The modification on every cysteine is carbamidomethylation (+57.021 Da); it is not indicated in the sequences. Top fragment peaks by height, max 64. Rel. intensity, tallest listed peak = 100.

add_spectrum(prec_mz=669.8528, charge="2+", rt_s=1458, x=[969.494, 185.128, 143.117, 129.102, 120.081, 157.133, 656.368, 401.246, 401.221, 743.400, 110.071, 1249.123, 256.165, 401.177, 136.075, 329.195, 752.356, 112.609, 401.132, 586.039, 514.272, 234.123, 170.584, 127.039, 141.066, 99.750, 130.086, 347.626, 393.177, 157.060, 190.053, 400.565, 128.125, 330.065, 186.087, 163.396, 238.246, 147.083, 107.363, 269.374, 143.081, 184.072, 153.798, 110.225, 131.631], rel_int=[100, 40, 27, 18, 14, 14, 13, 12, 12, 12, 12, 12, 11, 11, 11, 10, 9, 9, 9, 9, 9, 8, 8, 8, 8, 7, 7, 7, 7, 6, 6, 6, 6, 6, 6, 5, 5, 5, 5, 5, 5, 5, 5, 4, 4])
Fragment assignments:
mz,ion
656.37,y6+
743.40,y7+
969.49,y9+
185.13,b2+
256.17,b3+
129.10,y1-H2O+
130.09,y1-NH3+
157.13,a2+
143.08,int(AA)
186.09,int(AN)
110.07,imm H
Proposed peptide: LAANPESHSTLAK [90%]
Elemental formula: C57H95N17O20
Calculated mass: 1337.6939 Da
Precursor mass error: -2.2 ppm
Intensity explained: 46%
Protein: Agenet-like domain-containing protein (A0A3Q0KGB7)
Position in protein: 237-249
Organism: Schistosoma mansoni
Observed mass: 1337.691 Da
Residues whose order the peaks leave open: L1-A2, P5-E6, H8-K13

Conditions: Sampled organism(s): Schistosoma mansoni. Sample details: material: esophageal fragment of adult worm; time: adult, 45 days after mouse infection. Digestion of the proteins employed trypsin. Data acquired on Q Exactive HF.